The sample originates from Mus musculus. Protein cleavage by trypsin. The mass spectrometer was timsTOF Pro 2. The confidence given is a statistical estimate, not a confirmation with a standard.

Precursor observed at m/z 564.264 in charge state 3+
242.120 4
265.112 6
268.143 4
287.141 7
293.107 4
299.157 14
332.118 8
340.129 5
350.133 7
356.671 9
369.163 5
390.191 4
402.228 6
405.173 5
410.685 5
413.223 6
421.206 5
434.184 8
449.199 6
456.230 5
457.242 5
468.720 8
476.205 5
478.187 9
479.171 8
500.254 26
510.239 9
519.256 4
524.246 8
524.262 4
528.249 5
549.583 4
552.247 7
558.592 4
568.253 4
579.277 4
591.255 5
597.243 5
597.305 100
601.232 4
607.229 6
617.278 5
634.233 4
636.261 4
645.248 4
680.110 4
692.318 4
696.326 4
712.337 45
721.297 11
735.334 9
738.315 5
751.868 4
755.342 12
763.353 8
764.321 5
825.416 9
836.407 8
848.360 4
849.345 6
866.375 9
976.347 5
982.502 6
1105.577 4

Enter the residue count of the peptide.
The peptide has 14 residues.

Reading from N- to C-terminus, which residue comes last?
Arginine (R)

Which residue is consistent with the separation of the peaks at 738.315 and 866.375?
Observed difference: 128.060. Matching residue: glutamine (Q). Residue mass: 128.059.

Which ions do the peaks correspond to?
413.223,y3
500.254,y4
597.305,y5
299.157,y5 2+
712.337,y6
356.671,y6 2+
825.416,y7
552.247,b4
738.315,b6
866.375,b7
242.120,y4-NH3 2+
591.255,b5-H2O
848.360,b7-H2O
849.345,b7-NH3
558.592,parent-NH3 3+
350.133,internal-EYG
421.206,internal-KEY
478.187,internal-YGEQ

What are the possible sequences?
MKEYGEQIDPSTHR (0.99)

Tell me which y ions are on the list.
y3, y4, y5, y6 and y7.

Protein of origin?
Protein canopy homolog 2 (Cnpy2, Q9QXT0), residues 89 to 102.

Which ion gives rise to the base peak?
m/z 597.305, ion y5, the last 5 residues (PSTHR), charge 1+.